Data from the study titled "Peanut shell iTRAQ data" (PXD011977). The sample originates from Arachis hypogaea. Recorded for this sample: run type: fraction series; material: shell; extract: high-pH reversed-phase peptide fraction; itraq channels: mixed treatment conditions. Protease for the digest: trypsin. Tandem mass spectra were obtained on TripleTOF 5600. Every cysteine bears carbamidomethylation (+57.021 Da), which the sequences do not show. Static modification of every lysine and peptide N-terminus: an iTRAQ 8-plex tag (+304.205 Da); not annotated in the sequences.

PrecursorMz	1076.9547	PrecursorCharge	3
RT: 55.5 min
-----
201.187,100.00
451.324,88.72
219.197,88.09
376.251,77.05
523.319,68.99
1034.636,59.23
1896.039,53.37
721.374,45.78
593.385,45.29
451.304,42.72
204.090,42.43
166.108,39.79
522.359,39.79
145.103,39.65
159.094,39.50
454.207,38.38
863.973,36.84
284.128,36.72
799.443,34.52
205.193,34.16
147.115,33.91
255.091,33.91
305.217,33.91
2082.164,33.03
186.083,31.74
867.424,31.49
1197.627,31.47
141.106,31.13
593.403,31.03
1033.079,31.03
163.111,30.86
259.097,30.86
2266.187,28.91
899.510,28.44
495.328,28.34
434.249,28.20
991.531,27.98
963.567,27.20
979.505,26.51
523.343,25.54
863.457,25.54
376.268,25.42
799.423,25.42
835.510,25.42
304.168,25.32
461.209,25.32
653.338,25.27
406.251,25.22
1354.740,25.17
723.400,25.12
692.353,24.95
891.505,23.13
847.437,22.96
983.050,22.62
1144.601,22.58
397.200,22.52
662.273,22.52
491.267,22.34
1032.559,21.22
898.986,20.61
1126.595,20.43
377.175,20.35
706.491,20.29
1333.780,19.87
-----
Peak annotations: y_1+ (451.32) | y_2+ (522.36) | y_3+ (593.39) | y_5+ (835.51) | y_6+ (963.57) | y_10+ (1333.78) | b_1+ (376.25) | b_2+ (523.32) | b_9++ (799.44) | b_10++ (863.46) | b_11++ (898.99) | b_12+ (1896.04) | b_14+ (2082.16) | b_13-H2O++ (983.05) | b_14-H2O++ (1032.56) | a_2+ (495.33)
Candidate peptides:
1. AFPSKDDLDQAVSVLAQEIAAK [0.99]
Formula: C123[13C]21H238N35[15N]3O44 | Precursor mass error: +7.8 ppm | Share of listed intensity explained: 28% | Bond coverage: 12 of 21 | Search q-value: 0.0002 | Neutral mass: 3227.842 Da